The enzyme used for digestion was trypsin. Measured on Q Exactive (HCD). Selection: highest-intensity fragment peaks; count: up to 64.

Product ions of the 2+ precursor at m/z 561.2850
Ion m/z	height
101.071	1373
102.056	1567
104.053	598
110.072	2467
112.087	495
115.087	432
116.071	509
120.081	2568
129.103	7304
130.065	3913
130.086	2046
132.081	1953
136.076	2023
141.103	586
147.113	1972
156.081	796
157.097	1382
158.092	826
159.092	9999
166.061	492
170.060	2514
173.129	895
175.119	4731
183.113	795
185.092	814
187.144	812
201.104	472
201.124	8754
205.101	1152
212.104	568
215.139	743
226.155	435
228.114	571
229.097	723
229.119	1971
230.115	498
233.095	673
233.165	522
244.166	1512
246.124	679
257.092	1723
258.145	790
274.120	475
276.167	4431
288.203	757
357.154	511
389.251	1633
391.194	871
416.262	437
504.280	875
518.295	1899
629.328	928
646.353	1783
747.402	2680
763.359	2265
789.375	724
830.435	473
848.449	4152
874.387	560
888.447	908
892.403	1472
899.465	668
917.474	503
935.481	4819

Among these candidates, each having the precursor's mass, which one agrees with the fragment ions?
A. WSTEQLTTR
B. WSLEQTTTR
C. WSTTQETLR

Choice C, WSTTQETLR. Tally of matched b and y ions: 6 for A, 5 for B and 9 for C.

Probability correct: 0.99
Explained peaks:
175.119 → y1
288.203 → y2
389.251 → y3
518.295 → y4
646.353 → y5
747.402 → y6
848.449 → y7
935.481 → y8
274.120 → b2
158.092 → y1-NH3
629.328 → y5-NH3
830.435 → y7-H2O
917.474 → y8-H2O
357.154 → b3-H2O
246.124 → a2
101.071 → Q immonium
102.056 → E immonium
112.087 → R-NH3 immonium
159.092 → W immonium